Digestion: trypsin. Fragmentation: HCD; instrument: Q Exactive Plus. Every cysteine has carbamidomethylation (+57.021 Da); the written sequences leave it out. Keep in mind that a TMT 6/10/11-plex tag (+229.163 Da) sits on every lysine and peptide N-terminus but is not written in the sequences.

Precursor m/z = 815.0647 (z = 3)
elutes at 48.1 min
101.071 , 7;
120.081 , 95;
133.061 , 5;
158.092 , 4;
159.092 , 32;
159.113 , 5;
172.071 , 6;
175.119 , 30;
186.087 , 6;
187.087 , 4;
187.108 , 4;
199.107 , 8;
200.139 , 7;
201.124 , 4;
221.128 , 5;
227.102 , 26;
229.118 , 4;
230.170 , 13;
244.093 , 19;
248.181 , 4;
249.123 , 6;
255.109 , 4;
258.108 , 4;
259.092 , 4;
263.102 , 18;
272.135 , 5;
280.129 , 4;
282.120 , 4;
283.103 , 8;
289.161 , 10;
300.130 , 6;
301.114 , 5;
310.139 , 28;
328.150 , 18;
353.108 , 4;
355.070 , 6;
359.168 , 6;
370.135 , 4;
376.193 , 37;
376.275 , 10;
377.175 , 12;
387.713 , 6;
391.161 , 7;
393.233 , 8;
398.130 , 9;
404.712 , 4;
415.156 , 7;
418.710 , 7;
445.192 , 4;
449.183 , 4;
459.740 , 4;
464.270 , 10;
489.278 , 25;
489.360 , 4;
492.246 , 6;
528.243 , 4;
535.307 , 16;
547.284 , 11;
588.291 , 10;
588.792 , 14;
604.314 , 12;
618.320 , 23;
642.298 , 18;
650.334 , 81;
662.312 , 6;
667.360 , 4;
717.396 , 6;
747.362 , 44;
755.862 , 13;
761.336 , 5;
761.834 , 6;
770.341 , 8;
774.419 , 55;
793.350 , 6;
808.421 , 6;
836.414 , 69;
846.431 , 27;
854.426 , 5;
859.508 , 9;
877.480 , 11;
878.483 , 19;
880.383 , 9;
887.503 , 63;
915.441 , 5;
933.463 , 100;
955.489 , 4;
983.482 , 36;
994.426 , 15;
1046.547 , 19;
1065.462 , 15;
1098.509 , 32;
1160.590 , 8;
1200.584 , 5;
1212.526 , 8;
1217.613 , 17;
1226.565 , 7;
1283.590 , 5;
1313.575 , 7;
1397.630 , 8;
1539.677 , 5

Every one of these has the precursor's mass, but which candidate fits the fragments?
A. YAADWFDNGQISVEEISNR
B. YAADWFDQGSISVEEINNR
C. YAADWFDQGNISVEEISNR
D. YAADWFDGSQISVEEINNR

The answer is YAADWFDQGNISVEEISNR, option C. Tally of matched b and y ions: 17 for A, 13 for B, 21 for C and 9 for D.

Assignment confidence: 0.99
Peak annotations: {"101.071": "immonium Q", "120.081": "immonium F", "158.092": "y1-NH3", "159.092": "immonium W", "159.113": "int SV-CO", "172.071": "int GN", "175.119": "y1", "186.087": "int QG", "187.108": "int SV", "201.124": "int IS", "229.118": "int VE", "230.170": "intact tag", "244.093": "int DQ", "258.108": "int AAD", "259.092": "int EE", "263.102": "int FD", "272.135": "y2-NH3", "289.161": "y2", "300.130": "int QGN", "301.114": "int DQG", "359.168": "y3-NH3", "376.193": "y3", "391.161": "int FDQ", "393.233": "b1", "415.156": "int DQGN", "445.192": "int SVEE", "449.183": "int DWF", "464.270": "b2", "489.278": "y4", "535.307": "b3", "618.320": "y5", "650.334": "b4", "747.362": "y6", "808.421": "a5", "836.414": "b5", "846.431": "y7", "933.463": "y8", "955.489": "a6", "983.482": "b6", "1046.547": "y9", "1098.509": "b7", "1160.590": "y10", "1200.584": "y11-NH3", "1217.613": "y11", "1226.565": "b8", "1283.590": "b9", "1397.630": "b10"}